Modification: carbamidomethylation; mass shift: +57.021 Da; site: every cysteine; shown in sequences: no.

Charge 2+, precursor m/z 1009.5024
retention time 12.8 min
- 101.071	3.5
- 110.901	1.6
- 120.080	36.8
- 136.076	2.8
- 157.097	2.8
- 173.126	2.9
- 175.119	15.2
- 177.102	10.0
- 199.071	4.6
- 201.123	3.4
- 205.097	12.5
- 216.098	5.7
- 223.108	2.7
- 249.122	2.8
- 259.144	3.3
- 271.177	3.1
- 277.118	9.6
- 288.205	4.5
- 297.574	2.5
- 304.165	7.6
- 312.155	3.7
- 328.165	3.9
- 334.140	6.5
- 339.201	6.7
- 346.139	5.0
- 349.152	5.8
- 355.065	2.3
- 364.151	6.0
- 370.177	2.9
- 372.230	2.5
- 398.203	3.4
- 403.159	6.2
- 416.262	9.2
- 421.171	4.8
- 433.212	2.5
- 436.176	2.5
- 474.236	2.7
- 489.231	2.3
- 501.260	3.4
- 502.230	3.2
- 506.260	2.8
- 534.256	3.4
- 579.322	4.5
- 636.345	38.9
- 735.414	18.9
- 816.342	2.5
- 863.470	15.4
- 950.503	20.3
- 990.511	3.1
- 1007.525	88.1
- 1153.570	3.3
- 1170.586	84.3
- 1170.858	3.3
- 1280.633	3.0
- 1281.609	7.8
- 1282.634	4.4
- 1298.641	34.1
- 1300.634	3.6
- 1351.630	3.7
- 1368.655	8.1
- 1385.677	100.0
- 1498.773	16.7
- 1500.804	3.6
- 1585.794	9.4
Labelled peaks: {"y1": 175.119, "y2": 288.205, "y3": 416.262, "y4": 579.322, "y5": 636.345, "y6": 735.414, "y7": 863.470, "y8": 950.503, "y9": 1007.525, "y10": 1170.586, "y11": 1298.641, "y12": 1385.677, "y13": 1498.773, "y14": 1585.794, "b2": 157.097, "b3": 304.165, "b4": 433.212, "y2-NH3": 271.177, "y10-NH3": 1153.570, "y11-H2O": 1280.633, "y11-NH3": 1281.609, "y12-NH3": 1368.655, "b5-H2O": 502.230, "int(SL-CO)": 173.126, "int(GF-CO)": 177.102, "int(SL)": 201.123, "int(GF)": 205.097, "int(SQ)": 216.098, "int(FE-CO)": 249.122, "int(FE)": 277.118, "int(GFE)": 334.140, "int(FES-H2O)": 346.139, "int(QYG)": 349.152, "int(FES)": 364.151, "int(GFES)": 421.171, "imm. Q": 101.071, "imm. F": 120.080, "imm. Y": 136.076}
Sequences that fit:
1. VGFESLSQYGSQVGYQIR (0.99)
Monoisotopic mass: 2016.9905 Da; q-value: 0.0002

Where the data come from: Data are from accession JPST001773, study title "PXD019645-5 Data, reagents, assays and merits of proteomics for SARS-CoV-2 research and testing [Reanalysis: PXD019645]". Proteolysis was carried out with trypsin. Instrument | Orbitrap Fusion Lumos.